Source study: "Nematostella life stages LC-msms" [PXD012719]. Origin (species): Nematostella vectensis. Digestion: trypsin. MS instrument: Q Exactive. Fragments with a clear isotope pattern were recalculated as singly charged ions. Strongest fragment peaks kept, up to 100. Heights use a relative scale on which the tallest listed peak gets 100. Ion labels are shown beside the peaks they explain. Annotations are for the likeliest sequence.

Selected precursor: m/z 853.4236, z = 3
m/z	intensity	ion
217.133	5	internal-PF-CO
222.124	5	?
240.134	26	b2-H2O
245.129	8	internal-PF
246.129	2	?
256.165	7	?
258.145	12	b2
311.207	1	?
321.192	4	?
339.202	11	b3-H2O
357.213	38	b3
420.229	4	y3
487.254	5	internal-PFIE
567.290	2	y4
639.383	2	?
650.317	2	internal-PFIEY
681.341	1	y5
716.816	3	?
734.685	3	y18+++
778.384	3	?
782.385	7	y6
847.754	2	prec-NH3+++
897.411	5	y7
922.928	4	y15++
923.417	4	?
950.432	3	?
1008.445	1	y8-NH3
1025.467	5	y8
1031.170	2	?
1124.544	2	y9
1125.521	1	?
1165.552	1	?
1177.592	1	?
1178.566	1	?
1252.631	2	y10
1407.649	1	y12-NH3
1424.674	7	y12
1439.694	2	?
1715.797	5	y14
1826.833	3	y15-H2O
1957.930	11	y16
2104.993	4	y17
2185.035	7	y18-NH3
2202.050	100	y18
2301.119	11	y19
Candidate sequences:
1. EKVPFIEYQGDKVQDTNFC[Carbamidomethyl]IK 99%
Modified residues: carbamidomethylation on C19
Theoretical neutral mass: 2557.2523 Da
Intensity explained: 88%
Bond coverage: 15 of 20
Organism: Nematostella vectensis
Observed mass: 2557.249 Da
Order not shown by the fragments: E1-K2, Y8-Q9, G10-D11, C19-K21